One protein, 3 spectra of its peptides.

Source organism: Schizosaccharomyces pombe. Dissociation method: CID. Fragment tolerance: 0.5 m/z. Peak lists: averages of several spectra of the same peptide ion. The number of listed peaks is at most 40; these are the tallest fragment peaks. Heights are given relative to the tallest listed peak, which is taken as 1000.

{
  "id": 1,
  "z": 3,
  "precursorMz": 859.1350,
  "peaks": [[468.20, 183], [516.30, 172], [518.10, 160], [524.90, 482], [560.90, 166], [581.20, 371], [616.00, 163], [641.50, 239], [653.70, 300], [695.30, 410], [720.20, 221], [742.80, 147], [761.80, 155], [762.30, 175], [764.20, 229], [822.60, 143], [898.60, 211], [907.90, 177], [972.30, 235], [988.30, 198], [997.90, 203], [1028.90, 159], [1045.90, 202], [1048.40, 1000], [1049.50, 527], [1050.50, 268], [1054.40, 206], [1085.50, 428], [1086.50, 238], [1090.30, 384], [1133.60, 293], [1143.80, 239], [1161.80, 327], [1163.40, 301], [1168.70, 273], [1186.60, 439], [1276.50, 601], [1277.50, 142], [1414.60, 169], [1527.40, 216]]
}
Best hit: YIQIDEPILTLDLPQEILASYK, probability 99%
Ion assignments:
468.20	y4
518.10	b4
524.90	y9++
581.20	y5
641.50	b11-H2O++
695.30	y12++
762.30	b6
764.20	b13++
898.60	y16-H2O++
907.90	y16++
972.30	b8 or y17++
997.90	b17++
1048.40	y9
1049.50	y9 iso1
1054.40	b18++
1085.50	b9
1086.50	b9 iso1
1090.30	b19++
1133.60	b20++
1161.80	y10
1186.60	b10
1276.50	y11
1277.50	y11 iso1
1414.60	b12

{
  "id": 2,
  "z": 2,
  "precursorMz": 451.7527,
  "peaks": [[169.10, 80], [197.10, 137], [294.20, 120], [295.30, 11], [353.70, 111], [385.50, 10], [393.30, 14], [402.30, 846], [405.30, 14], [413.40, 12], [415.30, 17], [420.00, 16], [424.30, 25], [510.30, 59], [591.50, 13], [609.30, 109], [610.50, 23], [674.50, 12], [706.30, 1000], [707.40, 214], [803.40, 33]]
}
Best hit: VPPVSEFK, probability 99%
Ion assignments:
169.10	a2
197.10	b2
294.20	y2 or b3
353.70	y6++
393.30	b4
402.30	y7++
510.30	y4
609.30	y5 or b6
706.30	y6
707.40	y6 iso1
803.40	y7

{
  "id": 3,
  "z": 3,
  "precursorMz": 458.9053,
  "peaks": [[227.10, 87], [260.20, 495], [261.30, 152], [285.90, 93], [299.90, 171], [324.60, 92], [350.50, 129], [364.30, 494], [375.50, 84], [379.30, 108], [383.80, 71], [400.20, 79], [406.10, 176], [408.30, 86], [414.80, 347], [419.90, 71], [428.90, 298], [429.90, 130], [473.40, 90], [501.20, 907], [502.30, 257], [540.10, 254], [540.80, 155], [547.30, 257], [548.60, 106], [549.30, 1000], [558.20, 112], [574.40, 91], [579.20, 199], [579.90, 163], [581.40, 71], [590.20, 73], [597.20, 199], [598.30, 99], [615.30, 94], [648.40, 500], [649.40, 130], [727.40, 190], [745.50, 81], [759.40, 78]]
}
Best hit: TRGWPETTADLK, probability 99%
Ion assignments:
260.20	y2
299.90	b5++
324.60	y6++
364.30	b6++
414.80	b7++
428.90	y8-H2O++
501.20	b4 or b9++
547.30	y5
549.30	b10-H2O++
558.20	b10++
581.40	b5-NH3
615.30	b11++
648.40	y6
649.40	y6 iso1
727.40	b6
759.40	y7-H2O

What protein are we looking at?
Probable 5-methyltetrahydropteroyltriglutamate--homocysteine methyltransferase (met26, Q9UT19).

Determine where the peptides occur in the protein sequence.
YIQIDEPILTLDLPQEILASYK (210-231), VPPVSEFK (707-714), TRGWPETTADLK (739-750).

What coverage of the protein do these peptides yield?
42 of 764 amino acid residues (5%).